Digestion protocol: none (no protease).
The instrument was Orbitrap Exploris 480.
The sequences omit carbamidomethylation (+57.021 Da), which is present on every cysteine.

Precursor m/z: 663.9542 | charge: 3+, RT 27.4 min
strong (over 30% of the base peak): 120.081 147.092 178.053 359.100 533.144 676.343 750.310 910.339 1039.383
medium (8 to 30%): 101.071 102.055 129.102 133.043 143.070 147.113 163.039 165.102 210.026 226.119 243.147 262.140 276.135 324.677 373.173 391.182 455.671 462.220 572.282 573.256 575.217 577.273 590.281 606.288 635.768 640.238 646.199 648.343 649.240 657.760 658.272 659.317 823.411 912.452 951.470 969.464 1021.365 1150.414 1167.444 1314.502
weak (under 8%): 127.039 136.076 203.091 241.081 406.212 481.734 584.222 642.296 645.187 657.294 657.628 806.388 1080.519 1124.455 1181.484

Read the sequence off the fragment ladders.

With m/z 663.9542 and charge 3+, the precursor has a neutral mass of 1988.841 Da.

y fragments, read from the C-terminus, starting with one water and one proton (19.018):
y1 147.113: +128.095 = K
y2 262.140: +115.027 = D
y3 391.182: +129.042 = E
y4 462.220: +71.038 = A
y5 590.281: +128.061 = Q
y6 750.310: +160.029 = C(+57.02)
y7 910.339: +160.029 = C(+57.02)
y8 1039.383: +129.044 = E
y9 1167.444: +128.061 = Q
y10 1314.502: +147.058 = F
The gap from the last y ion to the whole peptide (MH+) is 675.35, which corresponds to an open gap

b series (read from the N-terminus; start 1.007, a proton):
b2 243.147: +242.140 = perhaps E + L/I, or K + N (order unknown)
b3 406.212: +163.065 = Y
b5 577.273: +171.061 = perhaps G + N (order unknown)
b6 676.343: +99.070 = V
b7 823.411: +147.068 = F
b8 951.470: +128.059 = Q
b9 1080.519: +129.049 = E

So far the sequence reads [242.140]Y[171.061]VFQECCQAEDK, with masses in place of the unread parts.

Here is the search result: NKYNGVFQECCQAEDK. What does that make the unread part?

242.140 = NK (calculated 242.138)
171.061 = NG (calculated 171.064)
The peptide's calculated mass is 1988.836 Da.

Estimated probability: 99%
Fragment ions: {"Imm-Q": 101.07, "Imm-E": 102.06, "Imm-F": 120.08, "y1-H2O": 129.10, "Imm-C(cam)": 133.04, "Imm-Y": 136.08, "y1": 147.11, "b2-NH3": 226.12, "b2": 243.15, "y2": 262.14, "int(FQ)": 276.14, "y3-H2O": 373.17, "y3": 391.18, "b3": 406.21, "y7++": 455.67, "y4": 462.22, "y5-NH3": 573.26, "y9-H2O++": 575.22, "b5": 577.27, "y9++": 584.22, "y5": 590.28, "a6": 648.34, "y10-NH3++": 649.24, "y10++": 657.76, "parent-NH3+++": 658.27, "b6-NH3": 659.32, "b6": 676.34, "y6": 750.31, "b7-NH3": 806.39, "b7": 823.41, "y7": 910.34, "b8": 951.47, "y8-H2O": 1021.37, "y8": 1039.38, "b9": 1080.52, "y9-NH3": 1150.41, "y9": 1167.44, "y10": 1314.50}